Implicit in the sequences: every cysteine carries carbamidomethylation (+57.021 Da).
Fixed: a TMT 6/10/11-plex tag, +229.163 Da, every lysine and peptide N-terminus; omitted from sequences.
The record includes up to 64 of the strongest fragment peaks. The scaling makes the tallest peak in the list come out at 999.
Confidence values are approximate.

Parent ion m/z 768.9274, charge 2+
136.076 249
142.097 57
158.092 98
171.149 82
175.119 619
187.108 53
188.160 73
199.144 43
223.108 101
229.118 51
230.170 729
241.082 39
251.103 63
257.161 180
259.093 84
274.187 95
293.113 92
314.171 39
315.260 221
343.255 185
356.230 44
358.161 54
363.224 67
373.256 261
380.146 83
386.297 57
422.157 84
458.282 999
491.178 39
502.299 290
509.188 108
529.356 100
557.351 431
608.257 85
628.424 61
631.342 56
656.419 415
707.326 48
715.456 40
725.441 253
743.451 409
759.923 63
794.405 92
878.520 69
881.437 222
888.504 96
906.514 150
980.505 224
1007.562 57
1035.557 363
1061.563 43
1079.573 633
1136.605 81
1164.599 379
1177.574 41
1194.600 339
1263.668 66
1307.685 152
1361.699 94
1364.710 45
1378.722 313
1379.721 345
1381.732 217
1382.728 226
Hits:
  LDVVSYEEVVR: very high
Modifications: only the fixed ones; Chemical formula: C66[13C]4H114N15[15N]O22; Monoisotopic mass: 1535.8398 Da; Precursor mass error: +0.3 ppm; Matched intensity: 84%; Bond coverage: 10 of 10
Labelled peaks: Y immonium (136.076); y1-NH3 (158.092); internal VV-CO (171.149); y1 (175.119); internal VS (187.108); internal VV (199.144); internal SY-CO (223.108); internal EV (229.118); cleaved tag (230.170); internal EE-H2O (241.082); internal SY (251.103); y2-NH3 (257.161); internal EE (259.093); y2 (274.187); internal YE (293.113); internal DVV (314.171); a1 (315.260); b1 (343.255); y3-NH3 (356.230); internal EEV (358.161); y3 (373.256); internal SYE (380.146); internal YEE (422.157); b2 (458.282); y4 (502.299); internal SYEE (509.188); a3 (529.356); b3 (557.351); a4 (628.424); y5 (631.342); b4 (656.419); a5 (715.456); b5-H2O (725.441); b5 (743.451); precursor-H2O^2 (759.923); y6 (794.405); a6 (878.520); y7 (881.437); b6-H2O (888.504); b6 (906.514); y8 (980.505); a7 (1007.562); b7 (1035.557); y9-H2O (1061.563); y9 (1079.573); a8 (1136.605); b8 (1164.599); y10-NH3 (1177.574); y10 (1194.600); b9 (1263.668)

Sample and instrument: Sample species: Rattus norvegicus. Recorded for this sample: material: whole brain. Proteolysis: trypsin. Mass spectrometer: Orbitrap Fusion. Fragmentation method: HCD.